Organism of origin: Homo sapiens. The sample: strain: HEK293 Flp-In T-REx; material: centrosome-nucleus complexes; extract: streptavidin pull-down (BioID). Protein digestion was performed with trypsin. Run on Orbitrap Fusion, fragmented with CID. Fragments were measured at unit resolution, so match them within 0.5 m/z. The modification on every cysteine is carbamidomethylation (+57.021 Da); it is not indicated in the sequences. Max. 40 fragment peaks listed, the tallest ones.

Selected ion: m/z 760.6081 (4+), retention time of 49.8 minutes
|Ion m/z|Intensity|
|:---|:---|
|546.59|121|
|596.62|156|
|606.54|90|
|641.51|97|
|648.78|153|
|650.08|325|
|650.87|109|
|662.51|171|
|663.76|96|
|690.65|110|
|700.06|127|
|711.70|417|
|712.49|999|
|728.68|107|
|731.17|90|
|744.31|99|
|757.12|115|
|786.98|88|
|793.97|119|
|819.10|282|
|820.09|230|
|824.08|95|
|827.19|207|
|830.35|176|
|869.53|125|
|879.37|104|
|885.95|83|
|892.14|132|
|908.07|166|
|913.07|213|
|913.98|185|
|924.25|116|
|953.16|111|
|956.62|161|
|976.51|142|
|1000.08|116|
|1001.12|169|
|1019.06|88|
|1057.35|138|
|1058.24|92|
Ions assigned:
  641.51 y10++
  819.10 y13++
  869.53 y14++
  913.07 y15++
  956.62 y16++
  1000.08 y17++
  711.70 b8+
Proposed sequence: LAALALASSENSSSTPEECEEM[Oxidation]SEKPKK [0.90]
Mods: oxidation on M22
Theoretical neutral mass: 3038.4060 Da
Explained intensity: 21%
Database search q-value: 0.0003
Protein: Nucleolar protein 56 (NOP56, O00567)
Position in protein: 454-481
Taxon: Homo sapiens
Order not fixed by the main ion series: L1-S8, S9-N11, P16-E18, C19-K28